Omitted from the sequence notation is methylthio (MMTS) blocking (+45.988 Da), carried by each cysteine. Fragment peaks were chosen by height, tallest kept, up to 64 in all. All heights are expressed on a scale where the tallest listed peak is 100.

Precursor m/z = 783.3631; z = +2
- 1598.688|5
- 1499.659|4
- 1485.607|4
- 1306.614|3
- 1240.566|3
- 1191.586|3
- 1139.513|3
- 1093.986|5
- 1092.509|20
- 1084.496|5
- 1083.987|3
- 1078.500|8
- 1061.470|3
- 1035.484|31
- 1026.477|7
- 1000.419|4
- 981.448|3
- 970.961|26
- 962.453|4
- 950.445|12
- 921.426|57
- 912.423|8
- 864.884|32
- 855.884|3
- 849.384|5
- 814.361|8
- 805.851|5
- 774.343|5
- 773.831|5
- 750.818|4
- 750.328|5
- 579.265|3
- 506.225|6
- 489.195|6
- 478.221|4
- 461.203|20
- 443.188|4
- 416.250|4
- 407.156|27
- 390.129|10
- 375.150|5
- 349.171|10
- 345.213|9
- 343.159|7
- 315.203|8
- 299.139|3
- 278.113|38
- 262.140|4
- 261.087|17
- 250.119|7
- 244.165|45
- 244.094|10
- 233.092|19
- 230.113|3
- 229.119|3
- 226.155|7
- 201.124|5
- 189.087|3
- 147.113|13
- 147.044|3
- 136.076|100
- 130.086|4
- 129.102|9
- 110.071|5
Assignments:
* 129.102 = y(1)-H2O
* 130.086 = y(1)-NH3
* 147.113 = y(1)
* 189.087 = b(2)
* 201.124 = y(2)-NH3
* 315.203 = y(3)
* 375.150 = b(4)
* 416.250 = y(4)
* 814.361 = b(8)-NH3
* 950.445 = y(9)
* 1061.470 = y(10)-NH3
* 1078.500 = y(10)
* 1191.586 = y(11)
* 1306.614 = y(12)
Peptide matches: {"TSADLQTNACVTPAK": "likely, 75%", "TSADLQTNACVTAPK": "long shot, 10%"}
Two adjacent residues could be the other way round.
Observed mass: 1564.712 Da

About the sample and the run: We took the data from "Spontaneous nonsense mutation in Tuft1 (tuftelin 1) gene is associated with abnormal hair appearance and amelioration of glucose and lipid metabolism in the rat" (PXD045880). Sample organism: Rattus norvegicus. Recorded for this sample: strain: BXH6 recombinant inbred; material: liver; genotype: Tuft1 nonsense mutant. Protease used: trypsin. Fragmentation by HCD; spectra measured on Orbitrap Exploris 480.